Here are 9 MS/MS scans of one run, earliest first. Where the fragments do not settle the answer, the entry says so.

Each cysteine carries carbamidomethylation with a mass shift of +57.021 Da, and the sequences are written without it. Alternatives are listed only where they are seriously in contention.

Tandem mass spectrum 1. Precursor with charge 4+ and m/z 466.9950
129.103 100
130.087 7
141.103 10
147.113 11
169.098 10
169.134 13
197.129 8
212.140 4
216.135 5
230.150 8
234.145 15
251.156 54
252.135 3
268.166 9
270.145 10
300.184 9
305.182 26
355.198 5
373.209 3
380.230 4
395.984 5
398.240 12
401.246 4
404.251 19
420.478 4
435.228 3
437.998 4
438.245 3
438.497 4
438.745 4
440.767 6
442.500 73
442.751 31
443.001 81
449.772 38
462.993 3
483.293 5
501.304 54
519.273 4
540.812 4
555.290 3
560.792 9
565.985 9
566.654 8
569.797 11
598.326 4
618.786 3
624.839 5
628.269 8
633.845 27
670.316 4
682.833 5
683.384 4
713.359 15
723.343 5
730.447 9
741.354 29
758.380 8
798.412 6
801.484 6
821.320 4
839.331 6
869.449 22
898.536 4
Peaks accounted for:
mz,ion
147.113,y1
234.145,y2
305.182,y3
404.251,y4
501.304,y5
251.156,y5^2+
730.447,y7
801.484,y8
401.246,y8^2+
898.536,y9
449.772,y9^2+
300.184,y9^3+
420.478,y15^4+
839.331,b7
618.786,b11^2+
682.833,b12^2+
129.103,y1-18
130.087,y1-17
216.135,y2-18
483.293,y5-18
440.767,y9-18^2+
628.269,b6-98
741.354,b7-98
821.320,b7-18
869.449,b8-98
435.228,b8-98^2+
519.273,b10-98^2+
569.797,b11-98^2+
633.845,b12-98^2+
442.500,precursor-98^4+
141.103,int PA-28
169.098,int PA
169.134,int PV-28
197.129,int PV
212.140,int TK-18
230.150,int TK
252.135,int PAT-18
268.166,int PVA
270.145,int PAT
355.198,int PVAS
398.240,int KPAT
442.751,precursor-98^4+ 13C
Possible peptides:
#1 ADS[+79.9663]RESLKPATKPVASK 55%
#2 ADSRES[+79.9663]LKPATKPVASK 45%
The fragments leave the site open.
Organism: Mus musculus

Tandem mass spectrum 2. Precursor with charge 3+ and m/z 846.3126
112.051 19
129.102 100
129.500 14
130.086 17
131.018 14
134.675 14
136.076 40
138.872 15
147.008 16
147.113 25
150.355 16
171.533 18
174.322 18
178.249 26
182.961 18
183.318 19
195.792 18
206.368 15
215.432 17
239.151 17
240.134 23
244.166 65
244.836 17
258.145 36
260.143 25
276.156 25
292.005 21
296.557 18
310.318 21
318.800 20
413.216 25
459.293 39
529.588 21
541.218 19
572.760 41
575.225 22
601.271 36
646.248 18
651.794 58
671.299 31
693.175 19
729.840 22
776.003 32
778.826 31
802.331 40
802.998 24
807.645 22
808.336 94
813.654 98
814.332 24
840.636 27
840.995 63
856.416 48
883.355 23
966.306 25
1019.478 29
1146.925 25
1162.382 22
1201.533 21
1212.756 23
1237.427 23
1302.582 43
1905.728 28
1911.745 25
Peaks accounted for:
mz,ion
147.113,y1
276.156,y2
413.216,y3
671.299,y5
856.416,y7
1019.478,y8
883.355,y14^2+
260.143,b2
129.102,y1-18
130.086,y1-17
258.145,y2-18
1162.382,b10-98
1146.925,b19-98^2+
813.654,precursor-98^3+
840.636,precursor-17^3+
136.076,imm(Y)
Possible peptides:
#1 KMS[+79.9663]DDDEDDEEEYGKEEHEK 90%
Modifications: phosphorylation on S3
Calculated mass: 2535.9109 Da
Matched intensity: 32%
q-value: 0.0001
Organism: Mus musculus
Residues whose order the peaks leave open: K1-M2, S3-D6, E7-E12, G14-K15

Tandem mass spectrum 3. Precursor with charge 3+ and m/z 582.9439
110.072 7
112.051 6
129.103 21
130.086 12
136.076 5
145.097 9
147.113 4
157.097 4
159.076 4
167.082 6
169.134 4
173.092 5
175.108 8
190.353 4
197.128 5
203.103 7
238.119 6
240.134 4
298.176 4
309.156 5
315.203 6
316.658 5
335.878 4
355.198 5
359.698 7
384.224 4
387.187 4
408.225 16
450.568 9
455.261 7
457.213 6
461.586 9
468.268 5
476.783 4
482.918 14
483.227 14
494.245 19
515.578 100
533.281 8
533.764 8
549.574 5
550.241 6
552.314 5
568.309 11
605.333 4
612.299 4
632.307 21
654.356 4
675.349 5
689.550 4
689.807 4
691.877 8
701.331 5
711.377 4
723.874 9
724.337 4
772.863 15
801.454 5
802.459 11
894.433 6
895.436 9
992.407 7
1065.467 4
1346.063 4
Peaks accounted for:
mz,ion
147.113,y1
632.307,y6
316.658,y6^2+
724.337,y13^2+
483.227,y13^3+
772.863,y14^2+
515.578,y14^3+
203.103,b2
129.103,y1-18
130.086,y1-17
568.309,y6-64
701.331,y7-98
895.436,y9-98
675.349,y13-98^2+
723.874,y14-98^2+
175.108,a2
Possible peptides:
#1 TTPPTQKPPS[+79.9663]PPM[+15.9949]SGK 90%
Modifications: phosphorylation on S10 and oxidation on M13
Calculated mass: 1745.8059 Da
Matched intensity: 45%
Organism: Mus musculus
Residues whose order the peaks leave open: P4-S10, P11-G15

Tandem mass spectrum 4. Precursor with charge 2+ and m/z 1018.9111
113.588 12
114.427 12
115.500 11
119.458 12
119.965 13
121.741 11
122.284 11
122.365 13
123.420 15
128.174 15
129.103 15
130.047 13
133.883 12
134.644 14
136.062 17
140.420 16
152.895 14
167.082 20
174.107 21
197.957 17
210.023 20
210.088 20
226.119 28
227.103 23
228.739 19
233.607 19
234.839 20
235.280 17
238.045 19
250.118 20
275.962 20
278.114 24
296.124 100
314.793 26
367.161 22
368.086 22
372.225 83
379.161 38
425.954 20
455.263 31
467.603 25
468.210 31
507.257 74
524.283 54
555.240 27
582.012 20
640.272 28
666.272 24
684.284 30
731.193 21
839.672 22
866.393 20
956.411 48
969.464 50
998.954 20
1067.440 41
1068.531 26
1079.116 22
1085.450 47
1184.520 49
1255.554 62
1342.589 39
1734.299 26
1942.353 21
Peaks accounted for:
mz,ion
372.225,y3
640.272,y5
956.411,y8
1085.450,y9
1184.520,y10
1255.554,y11
1342.589,y12
368.086,b3
129.103,y1-18
455.263,y4-98
1067.440,y9-18
367.161,b4-98
684.284,b7-98
Possible peptides:
#1 AES[+79.9663]PETSAVESTQST[+79.9663]PQK 90%
#2 AES[+79.9663]PETSAVESTQS[+79.9663]TPQK 10%
The fragments leave the site open.
Modifications: phosphorylation on S3 and phosphorylation on T15
Calculated mass: 2035.8024 Da
Matched intensity: 30%
Organism: Mus musculus
Residues whose order the peaks leave open: A1-S3, P4-T6, S11-Q13, S14-T15, P16-K18

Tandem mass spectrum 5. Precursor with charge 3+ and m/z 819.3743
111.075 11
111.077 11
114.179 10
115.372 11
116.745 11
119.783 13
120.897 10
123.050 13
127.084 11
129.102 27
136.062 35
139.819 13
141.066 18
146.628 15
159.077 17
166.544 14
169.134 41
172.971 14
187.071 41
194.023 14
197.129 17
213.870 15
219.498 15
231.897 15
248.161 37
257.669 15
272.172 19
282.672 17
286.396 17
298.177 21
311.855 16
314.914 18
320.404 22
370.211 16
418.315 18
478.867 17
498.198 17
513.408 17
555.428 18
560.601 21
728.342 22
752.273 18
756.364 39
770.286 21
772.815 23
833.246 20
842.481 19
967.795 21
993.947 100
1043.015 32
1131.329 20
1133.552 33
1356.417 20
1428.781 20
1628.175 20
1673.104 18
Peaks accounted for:
mz,ion
248.161,y2
1133.552,y10
993.947,y18^2+
728.342,y20^3+
187.071,b2
129.102,y1-18
1043.015,y20-98^2+
159.077,a2
298.177,int PVT
Possible peptides:
#1 GESPVTADVSRGS[+79.9663]PECVGLTETK 50%
#2 GESPVTADVS[+79.9663]RGSPECVGLTETK 5%
The fragments leave the site open.

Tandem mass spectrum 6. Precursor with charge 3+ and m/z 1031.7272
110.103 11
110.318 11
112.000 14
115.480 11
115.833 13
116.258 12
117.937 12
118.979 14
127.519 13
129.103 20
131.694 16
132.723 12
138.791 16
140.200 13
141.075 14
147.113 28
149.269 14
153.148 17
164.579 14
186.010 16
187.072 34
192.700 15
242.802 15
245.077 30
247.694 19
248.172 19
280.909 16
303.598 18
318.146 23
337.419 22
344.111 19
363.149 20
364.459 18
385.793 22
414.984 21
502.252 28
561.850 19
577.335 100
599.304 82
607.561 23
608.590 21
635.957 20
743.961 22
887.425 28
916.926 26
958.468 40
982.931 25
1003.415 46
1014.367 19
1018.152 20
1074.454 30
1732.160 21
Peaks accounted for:
mz,ion
147.113,y1
577.335,y5
1003.415,y9
1074.454,y10
187.072,b2
129.103,y1-18
318.146,int PGY
Possible peptides:
#1 GEADDEDDDEDGQDNQGTLADGSS[+79.9663]PGYLK 45%
#2 GEADDEDDDEDGQDNQGTLADGS[+79.9663]SPGYLK 10%
The fragments leave the site open.

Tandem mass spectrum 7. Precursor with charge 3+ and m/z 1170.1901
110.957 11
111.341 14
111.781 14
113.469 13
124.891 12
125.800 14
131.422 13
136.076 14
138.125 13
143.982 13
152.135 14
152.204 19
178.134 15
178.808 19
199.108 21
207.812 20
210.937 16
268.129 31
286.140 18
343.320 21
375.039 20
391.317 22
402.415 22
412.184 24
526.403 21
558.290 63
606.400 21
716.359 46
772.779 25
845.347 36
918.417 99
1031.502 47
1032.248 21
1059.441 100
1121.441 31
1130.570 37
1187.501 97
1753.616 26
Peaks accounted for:
mz,ion
558.290,y5
716.359,y7
918.417,y9
1031.502,y10
1130.570,y11
845.347,b7
1059.441,b9
1187.501,b10
199.108,int TP
412.184,int PQGE
Possible peptides:
#1 REESPMDVDQPS[+79.9663]PSAQDTQSIVISDGTPQGEK 60%
#2 REESPMDVDQPSPS[+79.9663]AQDTQSIVISDGTPQGEK 15%
#3 REESPMDVDQPSPSAQDTQS[+79.9663]IVISDGTPQGEK 10%
#4 REESPMDVDQPSPSAQDT[+79.9663]QSIVISDGTPQGEK 5%
The fragments leave the site open.
Organism: Mus musculus

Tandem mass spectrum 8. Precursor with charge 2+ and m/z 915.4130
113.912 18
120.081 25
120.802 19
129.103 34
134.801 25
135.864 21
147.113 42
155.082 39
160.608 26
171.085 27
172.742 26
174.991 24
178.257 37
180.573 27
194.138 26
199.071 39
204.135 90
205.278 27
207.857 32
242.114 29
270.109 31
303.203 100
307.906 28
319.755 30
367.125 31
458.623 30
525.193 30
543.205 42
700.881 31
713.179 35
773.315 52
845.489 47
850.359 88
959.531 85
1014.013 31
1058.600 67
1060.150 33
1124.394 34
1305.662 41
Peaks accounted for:
mz,ion
147.113,y1
204.135,y2
303.203,y3
845.489,y8
959.531,y9
1058.600,y10
129.103,y1-18
242.114,b3-98
543.205,b6-98
773.315,b8-98
Possible peptides:
#1 S[+79.9663]ATDADMVNSGWLVVGK 85%
#2 SAT[+79.9663]DADMVNSGWLVVGK 10%
The fragments leave the site open.
Modifications: phosphorylation on S1
Calculated mass: 1828.8067 Da
Matched intensity: 39%
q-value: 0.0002
Organism: Mus musculus
Residues whose order the peaks leave open: S1-M7, S10-V14

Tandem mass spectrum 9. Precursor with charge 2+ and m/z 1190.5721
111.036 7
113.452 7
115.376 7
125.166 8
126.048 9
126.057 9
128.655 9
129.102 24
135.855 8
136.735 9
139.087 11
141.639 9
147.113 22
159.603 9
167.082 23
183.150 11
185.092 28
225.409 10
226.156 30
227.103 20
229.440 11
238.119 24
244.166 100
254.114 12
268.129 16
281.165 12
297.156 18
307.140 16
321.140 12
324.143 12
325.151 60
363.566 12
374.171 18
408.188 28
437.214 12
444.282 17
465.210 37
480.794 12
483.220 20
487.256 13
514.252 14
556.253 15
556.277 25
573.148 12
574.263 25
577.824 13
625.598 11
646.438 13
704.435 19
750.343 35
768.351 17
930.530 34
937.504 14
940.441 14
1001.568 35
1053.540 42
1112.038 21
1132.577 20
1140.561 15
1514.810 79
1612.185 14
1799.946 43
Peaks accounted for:
mz,ion
147.113,y1
244.166,y2
444.282,y4
704.435,y6
930.530,y8
1001.568,y9
1514.810,y14
1799.946,y17
129.102,y1-18
226.156,y2-18
238.119,b3-98
325.151,b4-98
483.220,b6-98
768.351,b9-98
374.171,int PEF
487.256,int PEFL
514.252,int PLSTD
Possible peptides:
#1 S[+79.9663]APSSAPSTPLSTDAPEFLSIPK 70%
#2 SAPS[+79.9663]SAPSTPLSTDAPEFLSIPK 15%
The fragments leave the site open.
Organism: Mus musculus

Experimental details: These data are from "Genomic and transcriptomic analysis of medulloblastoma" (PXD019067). The sample comes from Mus musculus. Sample details: material: cerebellar neural progenitor cells (primary culture); extract: phosphopeptides. The digestion used trypsin. MS instrument: LTQ Orbitrap Elite.